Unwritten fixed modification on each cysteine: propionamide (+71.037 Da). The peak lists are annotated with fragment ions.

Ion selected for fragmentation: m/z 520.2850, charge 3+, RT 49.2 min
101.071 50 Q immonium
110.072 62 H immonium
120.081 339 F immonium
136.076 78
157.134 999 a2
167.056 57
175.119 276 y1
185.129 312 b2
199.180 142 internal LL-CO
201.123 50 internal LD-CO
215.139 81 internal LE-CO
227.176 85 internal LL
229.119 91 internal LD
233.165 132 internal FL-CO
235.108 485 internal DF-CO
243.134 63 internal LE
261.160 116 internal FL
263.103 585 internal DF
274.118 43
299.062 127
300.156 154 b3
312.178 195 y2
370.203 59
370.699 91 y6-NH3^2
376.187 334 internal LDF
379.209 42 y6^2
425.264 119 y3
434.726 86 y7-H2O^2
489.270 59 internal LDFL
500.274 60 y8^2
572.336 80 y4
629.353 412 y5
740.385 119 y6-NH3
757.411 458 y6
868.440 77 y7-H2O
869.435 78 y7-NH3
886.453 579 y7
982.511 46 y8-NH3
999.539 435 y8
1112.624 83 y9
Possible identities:
1. ALDFLLEQGFIHR | high, 99%
Modified residues: none; Theoretical neutral mass: 1557.8304 Da; Precursor error: +1.8 ppm; Explained intensity: 95%; Bonds covered: 11 of 12; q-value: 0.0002; Neutral mass: 1557.833 Da; Residues the ladder does not order: A1-L2

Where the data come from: Proteolysis was carried out with trypsin. Measurements were performed with Q Exactive as the instrument.